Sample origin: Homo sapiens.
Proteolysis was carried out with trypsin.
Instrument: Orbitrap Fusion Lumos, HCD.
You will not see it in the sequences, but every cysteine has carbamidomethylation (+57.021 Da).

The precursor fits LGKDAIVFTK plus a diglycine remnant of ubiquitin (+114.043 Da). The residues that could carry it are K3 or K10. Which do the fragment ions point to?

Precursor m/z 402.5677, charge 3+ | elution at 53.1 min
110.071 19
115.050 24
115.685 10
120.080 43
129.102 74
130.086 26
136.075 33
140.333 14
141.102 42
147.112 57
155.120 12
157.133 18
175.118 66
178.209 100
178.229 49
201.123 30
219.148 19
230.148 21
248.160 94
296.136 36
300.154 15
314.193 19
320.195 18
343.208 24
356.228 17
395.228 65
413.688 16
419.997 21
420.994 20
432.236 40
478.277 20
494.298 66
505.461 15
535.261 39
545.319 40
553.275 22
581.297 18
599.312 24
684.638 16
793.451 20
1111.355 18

The ions y2 at 248.160, y3 at 395.228 and y4 at 494.298 fit K3 and not K10. K3 is the modified position, so the peptide reads LGK[GG]DAIVFTK.

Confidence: almost certain
Assigned peaks: 248.160 y2, 129.102 y1-H2O, 494.298 y4, 395.228 y3, 147.112 y1, 120.080 immonium F, 130.086 y1-NH3, 599.312 b5, 230.148 y2-H2O, 793.451 y7, 581.297 b5-H2O, 300.154 int DAI